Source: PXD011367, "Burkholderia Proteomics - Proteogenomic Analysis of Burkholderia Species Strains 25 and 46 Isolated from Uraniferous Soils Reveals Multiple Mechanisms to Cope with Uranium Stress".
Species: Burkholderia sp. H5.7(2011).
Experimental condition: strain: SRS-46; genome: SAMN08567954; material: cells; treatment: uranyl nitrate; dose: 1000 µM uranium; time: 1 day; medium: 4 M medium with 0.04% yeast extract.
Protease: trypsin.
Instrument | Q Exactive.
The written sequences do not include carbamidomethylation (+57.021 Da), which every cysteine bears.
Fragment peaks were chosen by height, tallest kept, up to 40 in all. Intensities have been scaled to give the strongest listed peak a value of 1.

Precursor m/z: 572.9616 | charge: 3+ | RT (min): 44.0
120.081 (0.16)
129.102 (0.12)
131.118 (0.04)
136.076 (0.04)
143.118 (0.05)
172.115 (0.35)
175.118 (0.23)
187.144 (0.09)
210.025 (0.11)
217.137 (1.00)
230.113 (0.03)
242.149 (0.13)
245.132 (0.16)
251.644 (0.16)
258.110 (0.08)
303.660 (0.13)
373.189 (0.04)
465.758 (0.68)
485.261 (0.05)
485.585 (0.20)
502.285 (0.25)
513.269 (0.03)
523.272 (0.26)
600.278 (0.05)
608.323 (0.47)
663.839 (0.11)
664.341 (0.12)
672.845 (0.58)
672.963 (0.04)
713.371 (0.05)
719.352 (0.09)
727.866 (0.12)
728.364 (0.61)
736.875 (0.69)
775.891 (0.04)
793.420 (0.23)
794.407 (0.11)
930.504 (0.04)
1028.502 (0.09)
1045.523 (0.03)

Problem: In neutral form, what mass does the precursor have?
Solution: Subtract 1.00728 from the m/z and multiply the result by 3: 1715.863 Da.

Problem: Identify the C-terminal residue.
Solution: Arginine [R].

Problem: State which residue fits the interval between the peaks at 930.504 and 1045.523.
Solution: gap=115.019; residue=aspartate (D); residue mass=115.027

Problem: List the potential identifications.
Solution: MLQEAVDSLLDNGRR, probability 0.99

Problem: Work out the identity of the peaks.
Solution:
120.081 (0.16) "n/a"
129.102 (0.12) "n/a"
131.118 (0.04) "n/a"
136.076 (0.04) "n/a"
143.118 (0.05) "n/a"
172.115 (0.35) "n/a"
175.118 (0.23) "y1"
187.144 (0.09) "n/a"
210.025 (0.11) "n/a"
217.137 (1.00) "a2"
230.113 (0.03) "int. QE-CO"
242.149 (0.13) "int. LQ"
245.132 (0.16) "b2"
251.644 (0.16) "y4(2+)"
258.110 (0.08) "int. QE"
303.660 (0.13) "n/a"
373.189 (0.04) "b3"
465.758 (0.68) "y8(2+)"
485.261 (0.05) "y4-NH3"
485.585 (0.20) "n/a"
502.285 (0.25) "y4"
513.269 (0.03) "n/a"
523.272 (0.26) "y9(2+)"
600.278 (0.05) "y5-NH3"
608.323 (0.47) "y11(2+)"
663.839 (0.11) "y12-H2O(2+)"
664.341 (0.12) "y12-H2O(2+) isotope"
672.845 (0.58) "y12(2+)"
672.963 (0.04) "n/a"
713.371 (0.05) "y6-NH3"
719.352 (0.09) "n/a"
727.866 (0.12) "y13-H2O(2+)"
728.364 (0.61) "y13-NH3(2+)"
736.875 (0.69) "y13(2+)"
775.891 (0.04) "n/a"
793.420 (0.23) "y14(2+)"
794.407 (0.11) "n/a"
930.504 (0.04) "y8"
1028.502 (0.09) "y9-NH3"
1045.523 (0.03) "y9"

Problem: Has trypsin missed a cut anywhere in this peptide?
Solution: 1 missed, following R14.

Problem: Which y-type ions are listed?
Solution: y1, y4, y8, y9, y11, y12, y13 and y14.

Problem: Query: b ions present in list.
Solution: b2 and b3.

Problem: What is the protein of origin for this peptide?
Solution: DNA-directed RNA polymerase subunit beta' (rpoC, A0A2S8I1R0, Burkholderia cepacia), residues 298 to 312; it is shared, with other genes numbering 1.